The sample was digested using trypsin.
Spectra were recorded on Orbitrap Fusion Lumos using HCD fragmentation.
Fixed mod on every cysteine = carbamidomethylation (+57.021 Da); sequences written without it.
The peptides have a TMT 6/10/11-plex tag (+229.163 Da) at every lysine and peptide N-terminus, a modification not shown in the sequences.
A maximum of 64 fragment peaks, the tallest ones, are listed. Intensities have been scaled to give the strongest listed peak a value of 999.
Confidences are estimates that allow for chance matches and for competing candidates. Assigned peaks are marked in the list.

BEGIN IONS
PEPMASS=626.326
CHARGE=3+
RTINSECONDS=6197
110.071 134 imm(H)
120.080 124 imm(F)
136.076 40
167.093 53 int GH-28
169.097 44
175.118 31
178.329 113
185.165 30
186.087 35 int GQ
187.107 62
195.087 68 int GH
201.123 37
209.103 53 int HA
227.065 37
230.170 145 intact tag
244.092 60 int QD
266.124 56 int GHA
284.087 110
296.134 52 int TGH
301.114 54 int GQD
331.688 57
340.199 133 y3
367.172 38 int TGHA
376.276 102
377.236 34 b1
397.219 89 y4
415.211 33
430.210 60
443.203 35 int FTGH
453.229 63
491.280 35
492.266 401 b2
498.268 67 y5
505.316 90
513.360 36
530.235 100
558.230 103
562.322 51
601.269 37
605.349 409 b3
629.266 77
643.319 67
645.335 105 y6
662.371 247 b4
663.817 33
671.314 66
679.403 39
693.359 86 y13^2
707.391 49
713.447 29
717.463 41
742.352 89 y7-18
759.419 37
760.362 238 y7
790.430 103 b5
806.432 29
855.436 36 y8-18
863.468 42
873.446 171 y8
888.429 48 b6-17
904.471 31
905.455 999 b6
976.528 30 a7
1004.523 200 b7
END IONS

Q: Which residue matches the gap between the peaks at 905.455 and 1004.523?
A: The two peaks differ by 99.068; this matches valine (V), residue mass 99.068.

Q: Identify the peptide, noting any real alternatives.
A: FDLGQDVIDFTGHAL
Probability correct: 99%

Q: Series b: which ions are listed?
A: b1, b2, b3, b4, b5, b6 and b7.